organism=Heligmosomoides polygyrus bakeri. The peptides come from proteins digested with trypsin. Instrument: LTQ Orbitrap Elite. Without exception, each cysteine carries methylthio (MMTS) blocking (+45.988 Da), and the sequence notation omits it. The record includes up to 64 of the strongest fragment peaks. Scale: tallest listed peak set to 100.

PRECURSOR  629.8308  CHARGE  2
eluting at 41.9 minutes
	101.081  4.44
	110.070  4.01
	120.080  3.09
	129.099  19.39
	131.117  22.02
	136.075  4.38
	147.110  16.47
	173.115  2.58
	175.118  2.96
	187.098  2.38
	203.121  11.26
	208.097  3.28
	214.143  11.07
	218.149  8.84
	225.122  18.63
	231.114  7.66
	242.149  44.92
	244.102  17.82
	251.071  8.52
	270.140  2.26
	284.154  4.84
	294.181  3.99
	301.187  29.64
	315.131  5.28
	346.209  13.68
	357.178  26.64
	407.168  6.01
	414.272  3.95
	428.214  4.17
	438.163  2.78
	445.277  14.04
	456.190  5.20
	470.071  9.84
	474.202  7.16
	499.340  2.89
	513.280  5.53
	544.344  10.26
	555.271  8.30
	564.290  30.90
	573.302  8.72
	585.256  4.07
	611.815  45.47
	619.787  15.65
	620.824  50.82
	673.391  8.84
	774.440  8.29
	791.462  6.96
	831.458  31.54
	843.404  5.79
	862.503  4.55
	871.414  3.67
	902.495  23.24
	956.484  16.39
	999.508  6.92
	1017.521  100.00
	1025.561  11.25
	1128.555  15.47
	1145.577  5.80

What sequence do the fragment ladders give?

Since the precursor at m/z 629.8308 has charge 2+, its neutral mass is 1257.647 Da.

From a start of water plus a proton (19.018), the y ions read from the C-terminal end:
y2 218.149: +199.131 = perhaps A + K (order unknown)
y3 346.209: +128.060 = Q
y4 445.277: +99.068 = V
y5 544.344: +99.067 = V
y6 673.391: +129.047 = E
y7 774.440: +101.049 = T
y8 831.458: +57.018 = G
y9 902.495: +71.037 = A
y10 1017.521: +115.026 = D
y11 1145.577: +128.056 = Q
From the final y ion to the whole peptide (MH+): 113.08 = L/I

b series, N-terminal end first, starting from the mass of a proton (1.007):
b2 242.149: +241.142 = perhaps L/I + Q (order unknown)
b3 357.178: +115.029 = D
b4 428.214: +71.036 = A

What the steps support is LQDAGTEVVQ{199.131}; they leave the rest open. L stands for leucine or isoleucine, which have the same mass.

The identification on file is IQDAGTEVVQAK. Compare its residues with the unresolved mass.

199.131: AK, 199.132 by calculation
The whole peptide comes to 1257.656 Da, against 1257.647 measured.

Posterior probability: 90%
Assigned peaks: 218.149 -> y2, 346.209 -> y3, 445.277 -> y4, 544.344 -> y5, 673.391 -> y6, 774.440 -> y7, 831.458 -> y8, 902.495 -> y9, 1017.521 -> y10, 1145.577 -> y11, 573.302 -> y11++, 242.149 -> b2, 357.178 -> b3, 428.214 -> b4, 999.508 -> y10-H2O, 1128.555 -> y11-NH3, 564.290 -> y11-H2O++, 225.122 -> b2-NH3, 620.824 -> prec-H2O++, 315.131 -> int(QDA)